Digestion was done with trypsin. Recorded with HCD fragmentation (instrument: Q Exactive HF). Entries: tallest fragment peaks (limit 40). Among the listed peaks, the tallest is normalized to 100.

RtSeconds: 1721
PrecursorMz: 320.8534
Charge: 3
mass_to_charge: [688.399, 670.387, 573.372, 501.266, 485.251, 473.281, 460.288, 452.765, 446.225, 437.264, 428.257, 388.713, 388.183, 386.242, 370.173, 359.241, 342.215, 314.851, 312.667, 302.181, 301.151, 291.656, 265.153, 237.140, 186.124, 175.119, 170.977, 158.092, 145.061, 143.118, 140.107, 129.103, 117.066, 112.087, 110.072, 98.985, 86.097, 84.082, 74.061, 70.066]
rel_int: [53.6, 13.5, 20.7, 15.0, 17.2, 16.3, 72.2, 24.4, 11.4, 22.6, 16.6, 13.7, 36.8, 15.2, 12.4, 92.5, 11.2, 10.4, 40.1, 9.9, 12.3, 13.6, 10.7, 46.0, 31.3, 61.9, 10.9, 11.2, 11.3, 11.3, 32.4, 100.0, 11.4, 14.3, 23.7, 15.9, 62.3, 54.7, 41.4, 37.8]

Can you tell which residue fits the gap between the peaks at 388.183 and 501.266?
Difference 113.083, in line with leucine or isoleucine (L/I) (residue mass 113.084).

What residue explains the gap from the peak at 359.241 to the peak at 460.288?
The spacing of 101.047 matches threonine (T), whose residue mass is 101.048.

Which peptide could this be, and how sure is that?
SGKDLTK(+56.03)R, probability 0.90

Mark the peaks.
74.06 (T immonium) | 84.08 (K-NH3 immonium) | 86.10 (L/I immonium) | 112.09 (R-NH3 immonium) | 117.07 (a(2)) | 145.06 (b(2)) | 158.09 (y(1)-NH3) | 175.12 (y(1)) | 186.12 (internal-GK) | 301.15 (internal-GKD) | 314.85 (prec-H2O³⁺) | 342.22 (y(2)-NH3) | 359.24 (y(2)) | 370.17 (b(4)-H2O) | 388.18 (b(4)) | 428.26 (y(7)-H2O²⁺) | 437.26 (y(7)²⁺) | 460.29 (y(3)) | 501.27 (b(5)) | 573.37 (y(4)) | 670.39 (y(5)-H2O) | 688.40 (y(5))

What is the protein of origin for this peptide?
Protein SET (SET, Q01105), residues 175 to 182.

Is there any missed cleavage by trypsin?
Missed cleavage count: 1; located after K3.